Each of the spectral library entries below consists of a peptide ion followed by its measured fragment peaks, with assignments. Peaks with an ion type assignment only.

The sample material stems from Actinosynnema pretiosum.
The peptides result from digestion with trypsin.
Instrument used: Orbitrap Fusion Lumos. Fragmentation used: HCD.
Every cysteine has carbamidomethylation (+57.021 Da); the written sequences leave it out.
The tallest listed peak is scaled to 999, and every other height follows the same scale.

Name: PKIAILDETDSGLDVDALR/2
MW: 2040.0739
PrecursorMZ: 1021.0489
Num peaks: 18
157.1331 86 internal IA-CO
158.0920 148 y1-NH3
175.1186 644 y1
185.1279 142 internal IA
215.1016 95 internal DV
271.1754 104 y2-NH3
339.2456 726 b3
359.2394 927 y3
410.2832 999 b4
457.2375 83 y4-NH3
523.3661 436 b5
573.3345 609 y5
636.4549 147 b6
751.4808 264 b7
880.5271 125 b8
945.4986 470 y9
1096.5859 97 b10
1290.6145 138 y12
Confidence: 99%

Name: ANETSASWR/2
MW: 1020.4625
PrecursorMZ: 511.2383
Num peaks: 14
158.0919 239 a2
159.0912 179 Imm-W
169.0602 303 b2-NH3
175.1183 588 y1
186.0870 426 b2
298.1031 159 b3-NH3
344.1700 275 y2-NH3
431.2021 150 y3-NH3
448.2305 337 y3
519.2655 387 y4
606.2989 999 y5
707.3463 781 y6
818.3793 221 y7-H2O
836.3896 456 y7
Confidence: 99%

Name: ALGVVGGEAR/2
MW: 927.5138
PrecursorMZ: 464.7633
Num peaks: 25
112.0867 56 Imm-R-NH3
129.1021 292 internal GV-CO
157.0964 107 internal GV
157.1332 830 a2
158.0922 155 y1-NH3
171.1124 75 internal LG
175.1187 531 y1
185.1281 534 b2
187.0712 82 internal GE
201.0868 53 internal EA
214.1183 59 internal VGG
229.1293 176 y2-NH3
242.1494 568 b3
244.0921 157 internal GGE
246.1554 565 y2
315.1289 125 internal GGEA
343.1582 65 internal VGGE
432.2189 113 y4
472.2128 148 y5-NH3
489.2401 851 y5
570.2953 77 y6-H2O
571.2810 116 y6-NH3
588.3087 999 y6
687.3792 129 y7
744.3986 935 y8
Confidence: 99%

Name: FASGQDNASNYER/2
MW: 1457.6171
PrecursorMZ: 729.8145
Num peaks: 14
101.0705 67 Imm-Q
120.0805 999 Imm-F
175.1183 431 y1
186.0865 119 internal GQ
191.1172 500 a2
219.1130 294 b2
304.1607 117 y2
467.2252 166 y3
581.2641 125 y4
668.2952 389 y5
739.3400 307 y6
853.3778 413 y7
968.4004 306 y8
1153.4922 132 y10
Confidence: 99%